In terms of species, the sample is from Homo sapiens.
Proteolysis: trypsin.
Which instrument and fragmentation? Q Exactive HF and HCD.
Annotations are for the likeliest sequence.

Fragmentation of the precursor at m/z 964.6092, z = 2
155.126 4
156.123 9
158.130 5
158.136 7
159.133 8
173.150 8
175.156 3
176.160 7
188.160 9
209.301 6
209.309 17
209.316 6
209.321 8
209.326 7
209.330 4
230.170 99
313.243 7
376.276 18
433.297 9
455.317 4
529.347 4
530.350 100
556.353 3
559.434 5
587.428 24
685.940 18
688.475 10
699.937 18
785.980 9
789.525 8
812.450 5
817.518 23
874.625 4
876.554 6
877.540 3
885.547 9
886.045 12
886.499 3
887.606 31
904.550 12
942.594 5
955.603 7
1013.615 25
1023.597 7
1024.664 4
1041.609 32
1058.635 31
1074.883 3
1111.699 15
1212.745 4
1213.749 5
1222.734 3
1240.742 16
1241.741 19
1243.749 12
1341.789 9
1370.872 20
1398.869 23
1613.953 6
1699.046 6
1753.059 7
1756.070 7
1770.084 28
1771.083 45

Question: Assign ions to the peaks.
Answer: 230.170: whole tag, 376.276: y1, 433.297: y2, 455.317: K(+229.16)P internal, 530.350: y3, 556.353: y6 2+, 559.434: a1, 587.428: b1, 688.475: b2, 699.937: b6 2+, 789.525: a3, 817.518: b3, 876.554: a4, 887.606: y4, 904.550: b4, 955.603: precursor-H2O 2+, 1013.615: a5, 1023.597: b5-H2O, 1024.664: y5, 1041.609: b5, 1111.699: y6, 1222.734: y7-H2O, 1240.742: y7, 1241.741: y7 13C, 1341.789: y8, 1370.872: a6, 1398.869: b6

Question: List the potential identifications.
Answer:
1. (+229.16)-K(+229.16)TESHK(+229.16)PGK(+229.16) - secure

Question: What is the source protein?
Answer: Histone H2A type 2-B (H2AC21, Q8IUE6), residues 120 to 128.

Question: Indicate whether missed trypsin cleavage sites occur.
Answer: Missed cleavages: 1; C-terminal to K1.

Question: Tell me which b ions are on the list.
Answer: b1, b2, b3, b4, b5 and b6.

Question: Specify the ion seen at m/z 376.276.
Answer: m/z 376.276 is assigned as y1, that is, the last residue (K), charge 1+.